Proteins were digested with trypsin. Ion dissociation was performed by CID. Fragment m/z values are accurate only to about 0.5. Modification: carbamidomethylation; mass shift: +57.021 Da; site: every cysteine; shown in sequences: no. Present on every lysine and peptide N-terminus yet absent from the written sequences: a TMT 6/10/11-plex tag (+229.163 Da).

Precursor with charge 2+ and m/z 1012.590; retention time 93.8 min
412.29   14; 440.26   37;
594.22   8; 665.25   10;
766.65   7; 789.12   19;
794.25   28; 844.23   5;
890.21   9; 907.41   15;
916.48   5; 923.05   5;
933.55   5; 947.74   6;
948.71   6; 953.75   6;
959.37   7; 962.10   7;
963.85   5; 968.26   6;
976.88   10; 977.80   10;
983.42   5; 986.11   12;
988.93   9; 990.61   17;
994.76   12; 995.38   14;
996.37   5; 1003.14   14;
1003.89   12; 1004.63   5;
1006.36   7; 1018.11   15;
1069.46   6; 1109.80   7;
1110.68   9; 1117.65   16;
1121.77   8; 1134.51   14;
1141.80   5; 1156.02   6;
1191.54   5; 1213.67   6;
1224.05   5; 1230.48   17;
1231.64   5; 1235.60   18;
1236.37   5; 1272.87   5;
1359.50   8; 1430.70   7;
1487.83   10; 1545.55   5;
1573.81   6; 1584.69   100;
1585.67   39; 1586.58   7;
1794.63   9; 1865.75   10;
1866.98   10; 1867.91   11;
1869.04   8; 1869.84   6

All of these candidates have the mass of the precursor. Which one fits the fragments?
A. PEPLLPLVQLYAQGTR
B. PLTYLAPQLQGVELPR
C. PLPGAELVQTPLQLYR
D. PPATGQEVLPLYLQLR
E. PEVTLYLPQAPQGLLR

Candidate C: PLPGAELVQTPLQLYR. b and y ion matches: 0 for A, 2 for B, 18 for C, 0 for D and 0 for E.

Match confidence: confident, 99%
Assigned peaks: {"y(14)": 1584.69, "y(14) isotope": 1585.67, "b(2)": 440.26, "b(6)": 794.25, "y(6)": 789.12, "b(10)": 1235.60, "y(10)": 1230.48, "y(9)": 1117.65, "b(7)": 907.41, "b(9)": 1134.51, "a(2)": 412.29, "b(5)": 665.25, "y(13)": 1487.83, "y(7)": 890.21, "b(4)": 594.22, "y(11)": 1359.50, "b(8)": 1006.36, "y(12)": 1430.70, "y(10)-NH3": 1213.67, "b(13)": 1573.81, "y(10) isotope": 1231.64}